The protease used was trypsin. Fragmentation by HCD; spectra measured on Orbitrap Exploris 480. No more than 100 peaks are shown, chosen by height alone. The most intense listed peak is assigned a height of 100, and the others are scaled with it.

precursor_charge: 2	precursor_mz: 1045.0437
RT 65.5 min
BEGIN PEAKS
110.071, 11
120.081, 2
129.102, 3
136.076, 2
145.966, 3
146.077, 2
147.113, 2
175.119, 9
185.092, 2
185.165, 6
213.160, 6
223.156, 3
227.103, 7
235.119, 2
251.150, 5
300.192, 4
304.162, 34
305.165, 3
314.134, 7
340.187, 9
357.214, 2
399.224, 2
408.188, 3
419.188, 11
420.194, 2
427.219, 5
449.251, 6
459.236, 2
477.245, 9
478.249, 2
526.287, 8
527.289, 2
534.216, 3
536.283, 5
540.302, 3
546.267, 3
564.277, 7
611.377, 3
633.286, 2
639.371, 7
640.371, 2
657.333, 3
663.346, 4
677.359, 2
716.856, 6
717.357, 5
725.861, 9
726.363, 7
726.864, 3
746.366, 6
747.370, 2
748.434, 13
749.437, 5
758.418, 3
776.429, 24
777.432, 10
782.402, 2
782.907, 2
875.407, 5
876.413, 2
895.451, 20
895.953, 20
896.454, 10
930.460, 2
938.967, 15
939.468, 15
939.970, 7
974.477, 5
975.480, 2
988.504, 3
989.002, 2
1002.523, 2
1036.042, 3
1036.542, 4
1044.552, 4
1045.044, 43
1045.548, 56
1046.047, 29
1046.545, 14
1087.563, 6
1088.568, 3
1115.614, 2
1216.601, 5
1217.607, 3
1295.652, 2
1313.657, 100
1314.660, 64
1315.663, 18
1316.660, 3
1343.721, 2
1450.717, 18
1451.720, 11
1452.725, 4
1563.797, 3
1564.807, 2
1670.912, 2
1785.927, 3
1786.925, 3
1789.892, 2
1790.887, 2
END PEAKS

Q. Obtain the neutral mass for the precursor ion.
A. Take the m/z, subtract 1.00728, multiply what remains by 2, and you get 2088.073 Da.

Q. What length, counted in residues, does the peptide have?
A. 18 residues.

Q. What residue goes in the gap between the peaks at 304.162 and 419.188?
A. A residue mass of 115.027, that of aspartate (D), matches the observed gap of 115.026.

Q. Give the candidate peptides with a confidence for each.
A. IVSPELHPELVELVDDER
How sure: 99%

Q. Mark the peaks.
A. y(1) = 175.119 | y(2) = 304.162 | y(3) = 419.188 | y(4) = 534.216 | y(5) = 633.286 | y(6) = 746.366 | y(7) = 875.407 | y(8) = 974.477 | y(9) = 1087.563 | y(10) = 1216.601 | y(11) = 1313.657 | y(11)²⁺ = 657.333 | y(12) = 1450.717 | y(12)²⁺ = 725.861 | y(13) = 1563.797 | y(13)²⁺ = 782.402 | y(15) = 1789.892 | y(15)²⁺ = 895.451 | y(16)²⁺ = 938.967 | y(17)²⁺ = 988.504 | b(2) = 213.160 | b(3) = 300.192 | b(5) = 526.287 | b(6) = 639.371 | b(7) = 776.429 | b(9) = 1002.523 | b(10) = 1115.614 | b(12) = 1343.721 | b(15) = 1670.912 | b(16) = 1785.927 | y(11)-H2O = 1295.652 | y(12)-H2O²⁺ = 716.856 | y(16)-NH3²⁺ = 930.460 | b(7)-H2O = 758.418 | a(2) = 185.165 | a(6) = 611.377 | a(7) = 748.434 | parent-H2O²⁺ = 1036.042 | parent²⁺ = 1045.044 | int SP = 185.092 | int LH-CO = 223.156 | int PE = 227.103 | int HP = 235.119 | int LH = 251.150 | int SPE = 314.134 | int PEL = 340.187 | int SPEL = 427.219 | int PELH = 477.245 | imm(H) = 110.071 | y(2) iso1 = 305.165 | y(3) iso1 = 420.194 | int PELH iso1 = 478.249 | b(5) iso1 = 527.289 | b(6) iso1 = 640.371 | y(12)-H2O²⁺ iso1 = 717.357 | y(12)²⁺ iso1 = 726.363 | y(12)²⁺ iso2 = 726.864 | y(6) iso1 = 747.370 | a(7) iso1 = 749.437 | b(7) iso1 = 777.432 | y(13)²⁺ iso1 = 782.907 | y(7) iso1 = 876.413 | y(15)²⁺ iso1 = 895.953 | y(15)²⁺ iso2 = 896.454 | y(16)²⁺ iso1 = 939.468 | y(16)²⁺ iso2 = 939.970 | y(8) iso1 = 975.480 | y(17)²⁺ iso1 = 989.002 | parent-H2O²⁺ iso1 = 1036.542 | parent²⁺ iso1 = 1045.548 | parent²⁺ iso2 = 1046.047 | parent²⁺ iso3 = 1046.545 | y(9) iso1 = 1088.568 | y(10) iso1 = 1217.607 | y(11) iso1 = 1314.660 | y(11) iso2 = 1315.663 | y(11) iso3 = 1316.660 | y(12) iso1 = 1451.720 | y(12) iso2 = 1452.725 | y(13) iso1 = 1564.807 | b(16) iso1 = 1786.925 | y(15) iso1 = 1790.887

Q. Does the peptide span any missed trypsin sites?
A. None.

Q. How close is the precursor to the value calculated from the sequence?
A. -0.5 ppm, based on a calculated m/z of 1045.0442.

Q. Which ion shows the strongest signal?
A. m/z 1313.657 = y(11); the last 11 residues (PELVELVDDER), charge 1+.

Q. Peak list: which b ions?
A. b2, b3, b5, b6, b7, b9, b10, b12, b15 and b16.